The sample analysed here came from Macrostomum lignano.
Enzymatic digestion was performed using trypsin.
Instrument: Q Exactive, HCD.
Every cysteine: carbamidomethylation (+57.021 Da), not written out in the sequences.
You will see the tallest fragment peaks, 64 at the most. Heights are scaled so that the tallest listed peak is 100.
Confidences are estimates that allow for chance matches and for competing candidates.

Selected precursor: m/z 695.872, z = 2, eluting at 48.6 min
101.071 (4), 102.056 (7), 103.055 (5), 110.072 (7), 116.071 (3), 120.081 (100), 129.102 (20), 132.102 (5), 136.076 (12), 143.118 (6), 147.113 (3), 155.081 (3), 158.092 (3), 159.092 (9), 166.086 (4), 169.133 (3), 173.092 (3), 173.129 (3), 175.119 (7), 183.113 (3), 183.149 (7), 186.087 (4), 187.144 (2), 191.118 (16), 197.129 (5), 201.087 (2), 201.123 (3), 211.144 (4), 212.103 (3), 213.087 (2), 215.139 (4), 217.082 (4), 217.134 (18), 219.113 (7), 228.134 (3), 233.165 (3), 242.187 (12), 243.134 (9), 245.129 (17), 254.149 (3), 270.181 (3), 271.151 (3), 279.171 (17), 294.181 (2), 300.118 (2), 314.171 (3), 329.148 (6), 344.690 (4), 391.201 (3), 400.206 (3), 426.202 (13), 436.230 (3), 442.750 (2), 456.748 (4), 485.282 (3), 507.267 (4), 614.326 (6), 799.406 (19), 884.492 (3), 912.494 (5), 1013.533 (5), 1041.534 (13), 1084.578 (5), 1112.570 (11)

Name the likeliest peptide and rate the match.
NRLTEGQLEAFL
Conf.: secure

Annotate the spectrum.
* 132.10 = y1
* 279.17 = y2
* 271.15 = b2
* 485.28 = b4
* 614.33 = b5
* 799.41 = b7
* 400.21 = b7++
* 912.49 = b8
* 456.75 = b8++
* 1041.53 = b9
* 1112.57 = b10
* 391.20 = b7-H2O++
* 884.49 = a8
* 1013.53 = a9
* 1084.58 = a10
* 314.17 = internal LEA
* 101.07 = immonium Q
* 102.06 = immonium E
* 120.08 = immonium F

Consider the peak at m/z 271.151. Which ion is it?
Peak at m/z 271.151, assigned b2: the first 2 residues (NR), charge 1+.

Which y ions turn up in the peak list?
y1 and y2.

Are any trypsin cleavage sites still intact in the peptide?
1, on the C-terminal side of R2.